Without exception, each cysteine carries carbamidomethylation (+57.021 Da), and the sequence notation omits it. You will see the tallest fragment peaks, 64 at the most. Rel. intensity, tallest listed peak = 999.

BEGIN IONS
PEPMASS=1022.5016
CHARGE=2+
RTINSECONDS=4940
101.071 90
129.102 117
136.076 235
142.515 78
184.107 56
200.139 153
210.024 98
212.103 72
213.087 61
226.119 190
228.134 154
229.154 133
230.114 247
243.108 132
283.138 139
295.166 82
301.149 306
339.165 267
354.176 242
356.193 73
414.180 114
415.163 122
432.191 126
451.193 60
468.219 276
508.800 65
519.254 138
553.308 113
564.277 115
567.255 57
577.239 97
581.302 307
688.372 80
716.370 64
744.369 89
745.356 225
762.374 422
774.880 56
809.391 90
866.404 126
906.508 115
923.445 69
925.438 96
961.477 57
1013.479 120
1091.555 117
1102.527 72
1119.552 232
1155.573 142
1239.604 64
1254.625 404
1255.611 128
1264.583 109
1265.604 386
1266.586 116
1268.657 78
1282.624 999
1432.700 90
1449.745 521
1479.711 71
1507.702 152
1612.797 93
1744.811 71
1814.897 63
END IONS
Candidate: QTAMYPIRSAYPQQNLY
Conf.: 0.99
Calculated mass: 2042.9884 Da | Error: +0.1 ppm | Intensity explained: 76% | Bond coverage: 9 of 16 | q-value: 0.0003 | Protein's organism: Homo sapiens
Labelled peaks: 295.166 y2 | 762.374 y6 | 925.438 y7 | 1239.604 y10 | 1449.745 y12 | 1612.797 y13 | 1814.897 y15 | 230.114 b2 | 301.149 b3 | 432.191 b4 | 961.477 b8 | 1119.552 b10 | 1282.624 b11 | 519.254 y4-H2O | 745.356 y6-NH3 | 1432.700 y12-NH3 | 716.370 y12-H2O++ | 212.103 b2-H2O | 213.087 b2-NH3 | 283.138 b3-H2O | 414.180 b4-H2O | 415.163 b4-NH3 | 577.239 b5-H2O | 1102.527 b10-NH3 | 1265.604 b11-NH3 | 809.391 b14-H2O++ | 866.404 b15-H2O++ | 923.445 b16-NH3++ | 101.071 a1 | 1254.625 a11 | 1013.479 parent-H2O++ | 200.139 internal-NL-CO | 226.119 internal-PQ | 228.134 internal-NL | 243.108 internal-QN | 354.176 internal-PQQ | 356.193 internal-QNL | 468.219 internal-PQQN | 581.302 internal-PQQNL | 688.372 internal-PIRSAY | 136.076 imm. Y

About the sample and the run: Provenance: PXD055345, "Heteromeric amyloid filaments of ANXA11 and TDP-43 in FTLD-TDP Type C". In terms of species, the sample is from Homo sapiens. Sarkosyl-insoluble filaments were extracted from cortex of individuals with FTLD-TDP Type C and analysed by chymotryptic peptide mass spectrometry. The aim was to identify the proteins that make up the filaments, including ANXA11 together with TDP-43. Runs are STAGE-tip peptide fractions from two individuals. The sample: material: prefrontal cortex, sarkosyl-insoluble filament extract; clinical group: FTLD-TDP type C; extract: sarkosyl-insoluble, chymotrypsin digest; fraction: 2. Proteins were digested with chymotrypsin. The instrument in this experiment was Q Exactive Plus; ions were fragmented by HCD.